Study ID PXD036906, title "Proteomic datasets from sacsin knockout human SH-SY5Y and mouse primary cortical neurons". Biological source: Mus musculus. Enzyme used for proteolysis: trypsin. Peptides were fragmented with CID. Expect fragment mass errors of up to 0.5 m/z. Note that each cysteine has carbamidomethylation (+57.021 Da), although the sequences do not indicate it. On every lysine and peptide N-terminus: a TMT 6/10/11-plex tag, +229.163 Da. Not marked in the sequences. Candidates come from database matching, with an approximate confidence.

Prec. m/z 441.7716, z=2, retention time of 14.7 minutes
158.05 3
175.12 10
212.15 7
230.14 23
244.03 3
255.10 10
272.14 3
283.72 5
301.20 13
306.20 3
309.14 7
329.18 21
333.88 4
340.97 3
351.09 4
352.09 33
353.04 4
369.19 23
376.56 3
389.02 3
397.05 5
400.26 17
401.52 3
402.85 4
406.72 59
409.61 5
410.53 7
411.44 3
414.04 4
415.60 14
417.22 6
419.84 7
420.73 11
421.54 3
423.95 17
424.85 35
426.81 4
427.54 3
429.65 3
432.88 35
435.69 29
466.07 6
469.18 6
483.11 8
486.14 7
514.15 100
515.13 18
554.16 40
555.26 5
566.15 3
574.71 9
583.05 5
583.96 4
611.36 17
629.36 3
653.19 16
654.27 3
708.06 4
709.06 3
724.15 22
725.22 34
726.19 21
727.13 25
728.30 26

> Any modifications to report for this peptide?
The answer is no.

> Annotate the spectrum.
y1-NH3 158.05, y1 175.12, y2-NH3 255.10, y2 272.14, a1 301.20, y3 or b1 329.18, y4 400.26, precursor-H2O²⁺ 432.88, y6 554.16, y6 M+1 555.26, b5 611.36

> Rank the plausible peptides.
1. VPGAGPR | 85%

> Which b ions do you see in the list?
b5.